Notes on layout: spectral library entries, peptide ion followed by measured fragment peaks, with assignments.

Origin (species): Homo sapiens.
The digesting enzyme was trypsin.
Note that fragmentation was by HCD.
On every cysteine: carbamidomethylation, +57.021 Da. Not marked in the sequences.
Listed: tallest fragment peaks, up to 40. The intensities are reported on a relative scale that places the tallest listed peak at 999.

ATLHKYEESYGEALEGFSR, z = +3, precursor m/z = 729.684
(102.055, 149) "immonium E"
(110.071, 159) "immonium H"
(120.081, 100) "immonium F"
(136.076, 620) "immonium Y"
(145.097, 88) "a2"
(157.133, 96) "int. AL-CO"
(173.092, 117) "b2"
(175.119, 107) "y1"
(185.128, 92) "int. AL"
(187.071, 111) "int. GE"
(187.108, 127)
(223.108, 169)
(243.108, 146)
(258.109, 139) "int. GEA"
(339.165, 132)
(356.193, 97)
(409.219, 94) "y3"
(410.202, 142)
(423.235, 127) "b4"
(466.240, 761) "y4"
(530.761, 91)
(577.273, 96) "y5-H2O"
(595.283, 999) "y5"
(597.793, 173)
(704.822, 185) "b12++"
(708.367, 741) "y6"
(719.879, 160)
(720.377, 164)
(731.372, 241)
(740.344, 178) "b13++"
(779.403, 749) "y7"
(798.443, 118)
(899.489, 179)
(908.446, 237) "y8"
(965.468, 838) "y9"
(972.478, 142) "b8"
(1030.527, 140)
(1059.506, 118) "b9"
(1101.567, 142)
(1128.530, 159) "y10"
ID confidence: secure, 99%